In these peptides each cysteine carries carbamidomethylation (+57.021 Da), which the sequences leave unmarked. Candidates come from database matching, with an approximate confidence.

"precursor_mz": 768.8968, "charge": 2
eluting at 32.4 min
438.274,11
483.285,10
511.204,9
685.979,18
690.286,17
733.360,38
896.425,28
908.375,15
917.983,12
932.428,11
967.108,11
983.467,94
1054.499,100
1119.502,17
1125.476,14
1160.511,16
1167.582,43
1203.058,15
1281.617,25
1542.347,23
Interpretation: AALNLASYGSSHAFK
Reliability: good, 90%
Could also be: none close
Chemical formula: C69H105N19O21; Intensity explained: 64%; Bond coverage: 6 of 14; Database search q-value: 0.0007; Measured neutral mass: 1535.779 Da
Fragment ions:
ion	m/z
y(7)	733.360
y(8)	896.425
y(9)	983.467
y(10)	1054.499
y(11)	1167.582
y(12)	1281.617
b(5)	483.285

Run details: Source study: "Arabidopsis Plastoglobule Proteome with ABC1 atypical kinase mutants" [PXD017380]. Organism of origin: Arabidopsis thaliana. Conditions of this sample: strain: Col-0; time: 2.5 weeks growth; medium: soil, 16 hour photoperiod. Proteolysis was carried out with trypsin. MS instrument: Q Exactive.